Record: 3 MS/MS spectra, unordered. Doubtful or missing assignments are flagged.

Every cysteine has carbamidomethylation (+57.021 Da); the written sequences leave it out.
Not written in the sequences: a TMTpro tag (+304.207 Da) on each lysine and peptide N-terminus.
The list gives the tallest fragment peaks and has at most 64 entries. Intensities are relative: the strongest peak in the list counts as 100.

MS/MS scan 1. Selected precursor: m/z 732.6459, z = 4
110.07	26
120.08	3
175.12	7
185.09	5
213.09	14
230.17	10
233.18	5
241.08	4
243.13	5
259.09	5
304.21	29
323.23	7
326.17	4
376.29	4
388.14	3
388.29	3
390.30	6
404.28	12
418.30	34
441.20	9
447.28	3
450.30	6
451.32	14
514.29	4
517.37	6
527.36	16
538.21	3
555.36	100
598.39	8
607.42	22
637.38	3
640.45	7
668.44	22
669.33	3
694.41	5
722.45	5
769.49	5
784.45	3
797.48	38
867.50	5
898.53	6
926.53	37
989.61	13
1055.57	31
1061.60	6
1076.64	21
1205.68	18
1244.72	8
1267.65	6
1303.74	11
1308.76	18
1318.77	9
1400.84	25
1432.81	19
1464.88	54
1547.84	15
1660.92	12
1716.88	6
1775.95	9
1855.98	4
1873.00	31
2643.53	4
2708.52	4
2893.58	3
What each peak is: imm. H (110.07), y(1) (175.12), internal-SP (185.09), internal-PD (213.09), internal-EE-H2O (241.08), internal-IE (243.13), internal-EE (259.09), y(2)^2 (304.21), internal-PDL (326.17), internal-EEE (388.14), a(1) (390.30), b(1) (418.30), internal-PDLD (441.20), a(2) (527.36), b(2) (555.36), y(2) (607.42), a(3) (640.45), b(3) (668.44), y(3) (722.45), a(4) (769.49), b(4) (797.48), a(5) (898.53), b(5) (926.53), y(6) (989.61), b(6) (1055.57), y(7) (1076.64), y(8) (1205.68), b(8) (1267.65), y(9) (1318.77), y(10) (1432.81), y(11) (1547.84), y(12) (1660.92), y(13) (1775.95), y(14)-NH3 (1855.98), y(14) (1873.00)
Candidates, best first:
#1 LHIEEEPDLDNLESPVAN(+0.98)KR, probability 99%
Calculated monoisotopic mass: 2926.5533 Da
Share of listed intensity explained: 71%
Bonds covered: 17 of 19
Protein: Sorbin and SH3 domain-containing protein 2 isoform X1 (SORBS2, A0A9F5MUI1)

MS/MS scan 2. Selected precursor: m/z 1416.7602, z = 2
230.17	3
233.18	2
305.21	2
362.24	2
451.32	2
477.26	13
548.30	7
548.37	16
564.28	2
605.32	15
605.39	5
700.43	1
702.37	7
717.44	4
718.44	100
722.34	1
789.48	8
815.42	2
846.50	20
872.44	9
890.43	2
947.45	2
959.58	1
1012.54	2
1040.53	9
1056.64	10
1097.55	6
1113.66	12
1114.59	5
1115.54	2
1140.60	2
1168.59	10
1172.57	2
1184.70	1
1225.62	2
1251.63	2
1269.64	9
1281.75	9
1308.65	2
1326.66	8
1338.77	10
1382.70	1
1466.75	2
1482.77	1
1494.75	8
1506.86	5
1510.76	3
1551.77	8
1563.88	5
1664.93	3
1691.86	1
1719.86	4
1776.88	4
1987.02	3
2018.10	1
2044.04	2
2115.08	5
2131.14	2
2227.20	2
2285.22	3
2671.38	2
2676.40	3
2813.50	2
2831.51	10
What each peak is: tag ion (305.21), b(1) (362.24), y(1) (451.32), b(2) (477.26), b(3) (548.30), y(2) (548.37), b(4) (605.32), y(3) (605.39), y(4)-H2O (700.43), b(5) (702.37), y(4) (718.44), y(5) (789.48), b(6) (815.42), y(6) (846.50), b(7) (872.44), y(7) (959.58), a(9) (1012.54), b(9) (1040.53), y(8) (1056.64), b(10) (1097.55), y(9) (1113.66), a(11) (1140.60), b(11) (1168.59), y(10) (1184.70), b(12)-H2O (1251.63), b(12) (1269.64), y(11) (1281.75), b(13)-H2O (1308.65), b(13) (1326.66), y(12) (1338.77), a(15) (1466.75), b(15) (1494.75), y(14) (1506.86), b(16) (1551.77), y(15) (1563.88), y(16) (1664.93), a(18) (1691.86), b(18) (1719.86), b(19) (1776.88), b(21) (1987.02), y(21) (2018.10), b(22) (2044.04), b(23) (2115.08), y(22) (2131.14)
Candidates, best first:
#1 GDAGPP(+15.99)GPAGATGPAGPAGPIGAP(+15.99)GPK, probability 75%

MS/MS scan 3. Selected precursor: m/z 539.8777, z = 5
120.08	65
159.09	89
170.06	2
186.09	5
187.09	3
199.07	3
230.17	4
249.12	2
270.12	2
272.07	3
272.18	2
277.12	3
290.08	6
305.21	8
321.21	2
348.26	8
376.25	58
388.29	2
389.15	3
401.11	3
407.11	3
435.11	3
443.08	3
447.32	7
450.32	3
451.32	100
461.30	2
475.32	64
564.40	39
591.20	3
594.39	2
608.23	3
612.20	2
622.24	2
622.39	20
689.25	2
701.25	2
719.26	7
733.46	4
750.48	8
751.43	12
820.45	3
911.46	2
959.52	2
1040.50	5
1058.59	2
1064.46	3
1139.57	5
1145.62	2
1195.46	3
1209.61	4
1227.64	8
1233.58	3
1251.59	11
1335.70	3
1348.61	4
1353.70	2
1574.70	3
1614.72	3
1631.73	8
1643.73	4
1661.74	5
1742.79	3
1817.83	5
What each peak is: imm. F (120.08), imm. W (159.09), internal-AN (186.09), internal-FE-CO (249.12), internal-EC-H2O (272.07), internal-FE (277.12), internal-EC (290.08), tag ion (305.21), a(1) (348.26), b(1) (376.25), internal-ECE(+23.96) (443.08), a(2) (447.32), y(1) (451.32), b(2) (475.32), y(2) (564.40), a(3) (594.39), b(3) (622.39), y(3)-NH3 (733.46), y(3) (750.48), b(4) (751.43), b(5) (911.46), b(6) (1064.46), b(9) (1348.61), b(11) (1574.70), b(12)-H2O (1643.73), b(12) (1661.74), b(13)-H2O (1742.79), b(14) (1817.83)
Candidates, best first:
#1 AVFECEVANPESVGQWLK + an aluminium ion in place of three protons (+23.958 Da) (site open), probability 90%
Protein: Titin (TTN, A0A9F5I8Y1)

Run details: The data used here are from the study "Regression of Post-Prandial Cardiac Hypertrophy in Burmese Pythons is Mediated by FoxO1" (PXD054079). The biological material was derived from Python bivittatus. Proteins were proteolysed with trypsin. Acquired on Q Exactive HF-X. Multiply charged fragments may be listed at their singly charged m/z, since the data were charge-deconvoluted.